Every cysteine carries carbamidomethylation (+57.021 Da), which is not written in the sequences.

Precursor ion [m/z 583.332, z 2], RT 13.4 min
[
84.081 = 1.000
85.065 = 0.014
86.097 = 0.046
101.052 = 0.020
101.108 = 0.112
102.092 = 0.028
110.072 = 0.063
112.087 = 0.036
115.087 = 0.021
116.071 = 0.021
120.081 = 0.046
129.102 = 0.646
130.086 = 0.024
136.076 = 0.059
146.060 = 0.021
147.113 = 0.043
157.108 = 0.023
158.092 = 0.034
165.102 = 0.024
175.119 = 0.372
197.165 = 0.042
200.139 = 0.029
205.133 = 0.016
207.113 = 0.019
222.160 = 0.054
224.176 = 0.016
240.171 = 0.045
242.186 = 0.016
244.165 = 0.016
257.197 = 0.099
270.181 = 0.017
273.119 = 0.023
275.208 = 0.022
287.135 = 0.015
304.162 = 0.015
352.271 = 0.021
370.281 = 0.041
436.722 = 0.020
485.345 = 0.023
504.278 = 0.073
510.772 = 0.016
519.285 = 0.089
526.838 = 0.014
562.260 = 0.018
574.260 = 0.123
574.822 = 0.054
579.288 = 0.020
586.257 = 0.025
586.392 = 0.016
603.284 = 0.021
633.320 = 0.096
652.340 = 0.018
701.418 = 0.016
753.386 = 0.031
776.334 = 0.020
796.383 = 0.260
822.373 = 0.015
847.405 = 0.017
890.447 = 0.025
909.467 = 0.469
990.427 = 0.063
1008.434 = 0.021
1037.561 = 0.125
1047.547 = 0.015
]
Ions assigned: 175.119 y(1); 304.162 y(2); 504.278 y(4); 633.320 y(5); 796.383 y(6); 909.467 y(7); 1037.561 y(8); 519.285 y(8) 2+; 257.197 b(2); 370.281 b(3); 157.108 y(1)-H2O; 158.092 y(1)-NH3; 287.135 y(2)-NH3; 510.772 y(8)-NH3 2+; 240.171 b(2)-NH3; 352.271 b(3)-H2O; 101.108 a(1); 574.822 prec-NH3 2+; 242.186 int. KL; 84.081 imm K-NH3; 86.097 imm L/I; 112.087 imm R-NH3; 136.076 imm Y
Assignment: KKLYETVQ(+0.98)R, probability 99%
Share of listed intensity explained: 64%; Bonds covered: 7 of 8; Neutral mass: 1164.649 Da; Order not fixed by the main ion series: T6-V7

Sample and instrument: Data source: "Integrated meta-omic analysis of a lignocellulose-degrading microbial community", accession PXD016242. Conditions of this sample: organism: SEM1b microbial consortium (Ruminiclostridium thermocellum, Coprothermobacter proteolyticus, Methanothermobacter thermautotrophicus and others); material: cells from culture; medium: spruce cellulose medium; time: 23 h. Cleavage enzyme: trypsin. Tandem mass spectra were obtained on Q Exactive by means of HCD fragmentation.